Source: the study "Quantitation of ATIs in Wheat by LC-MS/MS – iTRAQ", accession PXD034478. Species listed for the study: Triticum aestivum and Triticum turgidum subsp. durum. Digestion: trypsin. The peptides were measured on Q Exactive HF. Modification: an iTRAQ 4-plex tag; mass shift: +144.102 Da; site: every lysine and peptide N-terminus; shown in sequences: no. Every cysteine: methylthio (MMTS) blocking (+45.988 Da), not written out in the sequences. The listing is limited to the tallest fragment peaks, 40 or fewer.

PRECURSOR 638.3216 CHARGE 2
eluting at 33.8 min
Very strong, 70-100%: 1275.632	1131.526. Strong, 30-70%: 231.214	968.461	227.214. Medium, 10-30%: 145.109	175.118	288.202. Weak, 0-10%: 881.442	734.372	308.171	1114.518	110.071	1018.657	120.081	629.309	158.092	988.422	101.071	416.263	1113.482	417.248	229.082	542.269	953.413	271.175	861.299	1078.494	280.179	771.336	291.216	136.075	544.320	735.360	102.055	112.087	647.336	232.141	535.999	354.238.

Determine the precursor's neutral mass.
It is 1274.629 Da, since (m/z − 1.00728) × 2 gives that value.

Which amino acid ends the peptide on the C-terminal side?
Residue: arginine (R).

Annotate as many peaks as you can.
102.055 = imm E | 112.087 = imm R-NH3 | 120.081 = imm F | 136.075 = imm Y | 145.109 = cleaved tag | 158.092 = y1-NH3 | 175.118 = y1 | 271.175 = y2-NH3 | 280.179 = a1 | 288.202 = y2 | 308.171 = b1 | 417.248 = y3 | 542.269 = b3 | 629.309 = b4 | 647.336 = y5 | 734.372 = y6 | 881.442 = y7 | 968.461 = y8 | 988.422 = b7 | 1275.632 = parent

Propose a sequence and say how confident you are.
YSFSTEELR (high, 99%)

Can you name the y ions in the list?
y1, y2, y3, y5, y6, y7 and y8.